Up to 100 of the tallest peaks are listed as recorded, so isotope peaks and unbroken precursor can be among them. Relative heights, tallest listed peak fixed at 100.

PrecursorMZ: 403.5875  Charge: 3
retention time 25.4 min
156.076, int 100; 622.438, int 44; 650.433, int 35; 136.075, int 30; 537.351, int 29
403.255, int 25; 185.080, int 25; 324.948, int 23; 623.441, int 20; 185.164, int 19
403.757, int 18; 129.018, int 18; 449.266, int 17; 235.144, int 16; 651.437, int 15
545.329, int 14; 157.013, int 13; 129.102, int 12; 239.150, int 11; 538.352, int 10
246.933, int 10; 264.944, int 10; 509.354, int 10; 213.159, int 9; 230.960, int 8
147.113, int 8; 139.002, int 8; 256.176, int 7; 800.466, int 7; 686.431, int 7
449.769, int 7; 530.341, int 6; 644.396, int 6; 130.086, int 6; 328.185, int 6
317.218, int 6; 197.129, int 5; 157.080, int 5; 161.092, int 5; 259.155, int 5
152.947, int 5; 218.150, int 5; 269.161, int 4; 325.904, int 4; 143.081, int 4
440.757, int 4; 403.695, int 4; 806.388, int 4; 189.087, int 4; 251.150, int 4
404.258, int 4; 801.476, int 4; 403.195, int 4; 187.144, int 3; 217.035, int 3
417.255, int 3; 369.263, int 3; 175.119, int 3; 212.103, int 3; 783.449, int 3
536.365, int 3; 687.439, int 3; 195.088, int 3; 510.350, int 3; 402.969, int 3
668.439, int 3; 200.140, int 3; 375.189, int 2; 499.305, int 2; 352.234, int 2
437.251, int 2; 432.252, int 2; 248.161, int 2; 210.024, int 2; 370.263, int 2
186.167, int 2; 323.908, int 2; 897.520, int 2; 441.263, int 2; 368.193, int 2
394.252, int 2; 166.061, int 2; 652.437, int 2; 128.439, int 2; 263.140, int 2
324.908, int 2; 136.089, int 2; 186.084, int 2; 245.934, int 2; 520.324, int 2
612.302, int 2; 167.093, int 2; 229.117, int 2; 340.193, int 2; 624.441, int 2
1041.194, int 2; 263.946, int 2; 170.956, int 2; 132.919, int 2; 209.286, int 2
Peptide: VLVPNGVIKNR
Confidence in the match: 90%
Other contenders: none close
Elemental formula: C54H97N17O14 | Calculated monoisotopic mass: 1207.7401 Da | Error: +0.5 ppm | Matched intensity: 12% | Bonds covered: 7 of 10 | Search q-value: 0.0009 | Neutral mass: 1207.741 Da | Residues whose order the peaks leave open: V1-L2, G6-V7, K9-N10
Fragment assignments:
175.119	y1
185.164	a2
186.167	a2 iso1
213.159	b2
417.255	y3
440.757	y8-NH3(2+)
449.266	y8(2+)
449.769	y8(2+) iso1
530.341	y4
686.431	y6
687.439	y6 iso1
783.449	y7-NH3
800.466	y7
801.476	y7 iso1
897.520	y8

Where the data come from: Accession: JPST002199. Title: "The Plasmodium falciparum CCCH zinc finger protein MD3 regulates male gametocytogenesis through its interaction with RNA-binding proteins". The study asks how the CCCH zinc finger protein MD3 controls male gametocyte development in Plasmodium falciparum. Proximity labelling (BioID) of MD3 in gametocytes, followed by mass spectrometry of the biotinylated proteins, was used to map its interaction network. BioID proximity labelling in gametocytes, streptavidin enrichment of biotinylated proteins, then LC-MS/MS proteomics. Conditions of this sample: organism: Plasmodium falciparum. The peptides result from digestion with trypsin. Fragmentation | HCD.